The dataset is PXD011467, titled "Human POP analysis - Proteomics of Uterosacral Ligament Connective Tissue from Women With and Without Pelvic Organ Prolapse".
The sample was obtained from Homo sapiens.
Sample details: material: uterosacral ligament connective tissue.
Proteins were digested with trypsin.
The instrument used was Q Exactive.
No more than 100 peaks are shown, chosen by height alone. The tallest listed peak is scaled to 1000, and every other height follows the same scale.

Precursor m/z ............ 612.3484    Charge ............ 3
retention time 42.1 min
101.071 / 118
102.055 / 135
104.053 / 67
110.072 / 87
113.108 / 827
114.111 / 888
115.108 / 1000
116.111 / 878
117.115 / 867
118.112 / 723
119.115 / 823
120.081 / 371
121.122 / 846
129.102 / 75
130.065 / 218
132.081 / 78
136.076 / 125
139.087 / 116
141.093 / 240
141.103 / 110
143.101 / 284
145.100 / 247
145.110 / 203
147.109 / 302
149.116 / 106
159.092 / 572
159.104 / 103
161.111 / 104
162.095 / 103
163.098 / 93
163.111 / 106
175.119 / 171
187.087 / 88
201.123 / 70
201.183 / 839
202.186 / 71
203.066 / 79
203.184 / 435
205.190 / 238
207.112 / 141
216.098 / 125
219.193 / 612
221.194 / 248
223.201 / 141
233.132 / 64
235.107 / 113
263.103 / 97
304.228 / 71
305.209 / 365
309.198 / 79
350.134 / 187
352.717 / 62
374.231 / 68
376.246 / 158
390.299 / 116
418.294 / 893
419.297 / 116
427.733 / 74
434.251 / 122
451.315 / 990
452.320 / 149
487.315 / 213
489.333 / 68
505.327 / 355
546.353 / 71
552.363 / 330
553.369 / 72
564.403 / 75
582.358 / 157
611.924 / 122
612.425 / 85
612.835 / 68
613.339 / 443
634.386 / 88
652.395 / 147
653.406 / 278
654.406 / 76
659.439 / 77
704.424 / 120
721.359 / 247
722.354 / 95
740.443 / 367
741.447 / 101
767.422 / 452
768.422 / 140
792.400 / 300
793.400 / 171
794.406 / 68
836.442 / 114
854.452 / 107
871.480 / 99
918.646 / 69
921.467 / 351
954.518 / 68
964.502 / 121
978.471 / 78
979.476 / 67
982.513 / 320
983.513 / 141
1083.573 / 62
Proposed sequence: (itraq8)-ISFDSQISTTK(itraq8)
Chance of being right: 0.99
Modified residues: an iTRAQ 8-plex tag on the N-terminus and an iTRAQ 8-plex tag on K11
Calculated mass: 1834.0298 Da
Precursor error: -3.5 ppm
Explained intensity: 55%
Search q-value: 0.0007
Fragment ions:
- 115.108: reporter ion
- 451.315: y1
- 418.294: b1
- 114.111: reporter ion
- 116.111: reporter ion
- 117.115: reporter ion
- 121.122: reporter ion
- 113.108: reporter ion
- 119.115: reporter ion
- 118.112: reporter ion
- 767.422: b4
- 740.443: y4
- 305.209: cleaved tag
- 505.327: b2
- 552.363: y2
- 982.513: b6
- 653.406: y3
- 487.315: b2-H2O
- 350.134: int SFD
- 452.320: y1+i
- 652.395: b3
- 983.513: b6+i
- 768.422: b4+i
- 964.502: b6-H2O
- 101.071: Imm-Q
- 419.297: b1+i
- 390.299: a1
- 836.442: b5-H2O
- 854.452: b5
- 741.447: y4+i
- 634.386: b3-H2O
- 654.406: y3+i
- 553.369: y2+i
- 954.518: a6